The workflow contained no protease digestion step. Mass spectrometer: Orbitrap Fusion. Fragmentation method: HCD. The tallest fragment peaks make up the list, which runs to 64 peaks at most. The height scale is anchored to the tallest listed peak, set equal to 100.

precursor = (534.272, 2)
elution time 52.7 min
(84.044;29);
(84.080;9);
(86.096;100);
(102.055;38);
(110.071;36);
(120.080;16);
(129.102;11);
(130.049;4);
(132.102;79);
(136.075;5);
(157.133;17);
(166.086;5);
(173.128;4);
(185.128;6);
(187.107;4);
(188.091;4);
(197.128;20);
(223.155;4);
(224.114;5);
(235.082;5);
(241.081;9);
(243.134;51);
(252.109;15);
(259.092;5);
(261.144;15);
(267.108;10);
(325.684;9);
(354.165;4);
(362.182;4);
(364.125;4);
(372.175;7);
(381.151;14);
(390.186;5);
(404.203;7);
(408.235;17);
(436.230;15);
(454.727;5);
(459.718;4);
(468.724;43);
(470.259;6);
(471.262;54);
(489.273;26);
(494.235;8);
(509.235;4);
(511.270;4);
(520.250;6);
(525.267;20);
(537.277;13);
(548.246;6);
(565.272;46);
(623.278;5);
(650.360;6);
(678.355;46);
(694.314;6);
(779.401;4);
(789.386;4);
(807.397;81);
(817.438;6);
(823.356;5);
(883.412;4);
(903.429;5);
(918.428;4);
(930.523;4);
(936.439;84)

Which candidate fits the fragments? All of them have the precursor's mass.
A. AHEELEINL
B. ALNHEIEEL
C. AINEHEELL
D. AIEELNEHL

Result: B, ALNHEIEEL.

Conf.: 99%
Identified fragments:
84.044 → Imm-E-H2O
86.096 → Imm-L/I
102.055 → Imm-E
110.071 → Imm-H
132.102 → y1
157.133 → a2
185.128 → b2
224.114 → NH-CO internal
241.081 → EE-H2O internal
243.134 → y2-H2O
252.109 → NH internal
259.092 → EE internal
261.144 → y2
267.108 → HE internal
372.175 → y3-H2O
381.151 → NHE internal
390.186 → y3
404.203 → b7²⁺
408.235 → a4
436.230 → b4
459.718 → b8-H2O²⁺
468.724 → b8²⁺
494.235 → LNHE internal
509.235 → HEIE internal
525.267 → precursor-H2O²⁺
537.277 → a5
548.246 → b5-NH3
565.272 → b5
650.360 → a6
678.355 → b6
779.401 → a7
789.386 → b7-H2O
807.397 → b7
883.412 → y7
918.428 → b8-H2O
936.439 → b8